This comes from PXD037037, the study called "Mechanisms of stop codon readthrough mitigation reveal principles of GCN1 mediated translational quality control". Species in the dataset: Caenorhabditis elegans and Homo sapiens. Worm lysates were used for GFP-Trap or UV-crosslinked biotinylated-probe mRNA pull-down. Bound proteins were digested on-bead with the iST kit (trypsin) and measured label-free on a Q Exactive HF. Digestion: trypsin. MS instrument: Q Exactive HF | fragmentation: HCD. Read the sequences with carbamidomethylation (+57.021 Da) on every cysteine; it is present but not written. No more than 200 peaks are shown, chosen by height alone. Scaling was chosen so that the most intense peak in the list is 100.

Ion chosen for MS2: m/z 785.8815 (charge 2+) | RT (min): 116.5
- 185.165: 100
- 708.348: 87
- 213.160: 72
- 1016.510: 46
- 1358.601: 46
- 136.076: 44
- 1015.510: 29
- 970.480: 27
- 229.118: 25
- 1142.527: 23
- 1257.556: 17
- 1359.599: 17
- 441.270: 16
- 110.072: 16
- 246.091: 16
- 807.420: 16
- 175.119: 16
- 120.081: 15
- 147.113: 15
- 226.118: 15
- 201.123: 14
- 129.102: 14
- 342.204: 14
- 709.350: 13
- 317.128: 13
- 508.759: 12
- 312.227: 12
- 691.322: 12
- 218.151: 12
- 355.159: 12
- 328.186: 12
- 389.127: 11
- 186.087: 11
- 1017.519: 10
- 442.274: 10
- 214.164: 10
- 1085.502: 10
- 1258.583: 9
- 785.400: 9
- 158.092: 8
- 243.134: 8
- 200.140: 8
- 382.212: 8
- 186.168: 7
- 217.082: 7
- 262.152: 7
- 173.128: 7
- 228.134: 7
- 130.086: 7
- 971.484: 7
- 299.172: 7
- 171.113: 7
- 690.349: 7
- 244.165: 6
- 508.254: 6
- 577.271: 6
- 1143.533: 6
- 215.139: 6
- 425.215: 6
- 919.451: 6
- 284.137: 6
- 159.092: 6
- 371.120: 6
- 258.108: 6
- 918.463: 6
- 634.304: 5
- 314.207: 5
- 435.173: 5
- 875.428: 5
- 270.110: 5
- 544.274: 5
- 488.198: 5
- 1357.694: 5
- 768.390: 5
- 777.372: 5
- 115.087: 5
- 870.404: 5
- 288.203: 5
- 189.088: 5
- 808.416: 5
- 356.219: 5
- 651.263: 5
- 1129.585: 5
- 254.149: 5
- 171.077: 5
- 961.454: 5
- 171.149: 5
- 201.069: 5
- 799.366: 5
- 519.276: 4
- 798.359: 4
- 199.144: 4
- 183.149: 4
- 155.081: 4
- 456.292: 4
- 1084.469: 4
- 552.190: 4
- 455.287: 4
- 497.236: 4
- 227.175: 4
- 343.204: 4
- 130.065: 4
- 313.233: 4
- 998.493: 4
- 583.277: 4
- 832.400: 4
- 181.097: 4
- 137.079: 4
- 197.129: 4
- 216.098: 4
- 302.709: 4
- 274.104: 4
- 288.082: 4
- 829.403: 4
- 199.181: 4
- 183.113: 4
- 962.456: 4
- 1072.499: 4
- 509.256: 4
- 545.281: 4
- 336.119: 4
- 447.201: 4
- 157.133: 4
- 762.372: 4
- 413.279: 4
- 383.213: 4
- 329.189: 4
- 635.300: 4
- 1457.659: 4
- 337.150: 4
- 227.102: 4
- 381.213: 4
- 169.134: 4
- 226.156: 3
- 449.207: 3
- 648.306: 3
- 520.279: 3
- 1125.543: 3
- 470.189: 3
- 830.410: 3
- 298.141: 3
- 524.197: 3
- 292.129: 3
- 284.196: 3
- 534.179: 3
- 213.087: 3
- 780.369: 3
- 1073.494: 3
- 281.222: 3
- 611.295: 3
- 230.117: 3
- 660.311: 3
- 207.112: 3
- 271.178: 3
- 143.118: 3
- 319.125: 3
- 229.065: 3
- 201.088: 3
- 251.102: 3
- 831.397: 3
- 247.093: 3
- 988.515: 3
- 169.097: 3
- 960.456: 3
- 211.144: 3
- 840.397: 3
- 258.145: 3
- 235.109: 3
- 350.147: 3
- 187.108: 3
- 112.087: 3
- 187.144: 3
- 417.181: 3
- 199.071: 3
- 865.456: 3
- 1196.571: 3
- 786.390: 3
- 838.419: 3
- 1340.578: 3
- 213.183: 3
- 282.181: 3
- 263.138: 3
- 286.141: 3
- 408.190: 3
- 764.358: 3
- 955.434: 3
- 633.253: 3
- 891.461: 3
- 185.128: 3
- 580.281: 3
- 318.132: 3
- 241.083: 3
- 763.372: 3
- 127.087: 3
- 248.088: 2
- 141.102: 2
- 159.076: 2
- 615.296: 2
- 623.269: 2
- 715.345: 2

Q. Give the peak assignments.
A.
- y1, 175.119
- y2, 262.152
- y3, 425.215
- y4, 611.295
- y5, 708.348
- y6, 807.420
- y7, 970.480
- y8, 1085.502
- y9, 1142.527
- y10, 1257.556
- y11, 1358.601
- y12, 1457.659
- b2, 213.160
- b3, 314.207
- y1-NH3, 158.092
- y3-NH3, 408.190
- y5-NH3, 691.322
- b6-H2O, 583.277
- a2, 185.165
- prec-NH3(2+), 777.372
- internal VP-CO, 169.134
- internal VT-CO, 173.128
- internal VT-H2O, 183.113
- internal TD-CO, 189.088
- internal VP, 197.129
- internal TD-H2O, 199.071
- internal VT, 201.123
- internal TD, 217.082
- internal YS, 251.102
- internal YV, 263.138
- internal TDG, 274.104
- internal PW, 284.137
- internal DGD, 288.082
- internal GDY, 336.119
- internal PWY, 447.201
- imm. R-NH3, 112.087
- imm. Y, 136.076
- imm. W, 159.092
- imm. Y+i, 137.079
- a2+i, 186.168
- b2+i, 214.164
- y5+i, 709.350
- y7+i, 971.484
- y9+i, 1143.533
- y11+i, 1359.599

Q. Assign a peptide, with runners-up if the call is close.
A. IVTDGDYVPWYSR
Assignment confidence: high, 99%
Other possibilities: none found
Another precursor seems to contribute: MNAYQMAVDYYAK (2+, m/z 784.35): y1 147.113, y2 218.151, b2 246.091, b3 317.128, y3 381.213, y4 544.274, y8 960.456